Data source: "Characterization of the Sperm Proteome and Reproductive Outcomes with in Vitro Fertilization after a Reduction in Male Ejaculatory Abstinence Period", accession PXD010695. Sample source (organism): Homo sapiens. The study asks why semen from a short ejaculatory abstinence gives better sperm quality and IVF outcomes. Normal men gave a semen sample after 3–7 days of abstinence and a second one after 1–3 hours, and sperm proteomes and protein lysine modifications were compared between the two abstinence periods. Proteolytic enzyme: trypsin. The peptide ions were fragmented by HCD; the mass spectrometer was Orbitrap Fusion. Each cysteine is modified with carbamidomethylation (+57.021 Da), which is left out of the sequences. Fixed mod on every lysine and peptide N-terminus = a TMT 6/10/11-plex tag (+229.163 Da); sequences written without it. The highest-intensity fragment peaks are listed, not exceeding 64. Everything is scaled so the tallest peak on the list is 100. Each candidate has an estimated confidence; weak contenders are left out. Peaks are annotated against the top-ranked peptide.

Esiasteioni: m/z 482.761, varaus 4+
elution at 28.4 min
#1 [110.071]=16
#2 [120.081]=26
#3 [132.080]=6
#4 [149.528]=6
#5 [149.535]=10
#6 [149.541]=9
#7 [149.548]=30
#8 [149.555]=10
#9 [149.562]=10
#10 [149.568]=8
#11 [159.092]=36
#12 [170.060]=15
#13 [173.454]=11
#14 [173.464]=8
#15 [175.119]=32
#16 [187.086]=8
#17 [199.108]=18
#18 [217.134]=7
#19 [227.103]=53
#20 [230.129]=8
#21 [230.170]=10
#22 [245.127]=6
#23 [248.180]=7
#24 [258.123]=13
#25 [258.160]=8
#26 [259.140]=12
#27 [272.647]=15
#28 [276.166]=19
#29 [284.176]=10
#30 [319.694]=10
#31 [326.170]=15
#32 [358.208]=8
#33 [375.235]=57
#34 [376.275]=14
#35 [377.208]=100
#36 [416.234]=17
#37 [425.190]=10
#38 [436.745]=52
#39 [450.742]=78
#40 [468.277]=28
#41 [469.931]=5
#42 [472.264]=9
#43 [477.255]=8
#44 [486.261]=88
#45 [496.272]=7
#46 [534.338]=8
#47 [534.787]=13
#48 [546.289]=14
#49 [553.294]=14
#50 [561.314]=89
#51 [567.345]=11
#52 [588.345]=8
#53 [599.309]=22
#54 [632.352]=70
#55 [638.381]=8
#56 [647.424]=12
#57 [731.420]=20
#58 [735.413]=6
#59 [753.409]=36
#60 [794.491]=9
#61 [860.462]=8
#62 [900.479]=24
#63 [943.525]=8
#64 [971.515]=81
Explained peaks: 110.071: imm. H | 120.081: imm. F | 159.092: imm. W | 175.119: y1 | 199.108: int PE-CO | 227.103: int PE | 230.129: int AW-CO | 230.170: intact tag | 258.123: int AW | 259.140: y2-NH3 | 272.647: y4-NH3^2 | 276.166: y2 | 284.176: b3^2 | 319.694: b4^2 | 326.170: int PEV | 358.208: y3-NH3 | 375.235: y3 | 377.208: b5^2 | 450.742: b6^2 | 468.277: b2 | 477.255: b7-H2O^2 | 486.261: b7^2 | 534.787: b8^2 | 561.314: y4 | 567.345: b3 | 599.309: b9^2 | 632.352: y5 | 638.381: b4 | 731.420: y6 | 753.409: b5 | 860.462: y7 | 900.479: b6 | 943.525: a7 | 971.515: b7
Peptide: THVADFAPEVAWVTR
Confidence: 99%
Modified residues: only the fixed ones | Calculated monoisotopic mass: 1927.0155 Da | Protein's organism: Homo sapiens | Measured neutral mass: 1927.015 Da | Order not fixed by the main ion series: T1-H2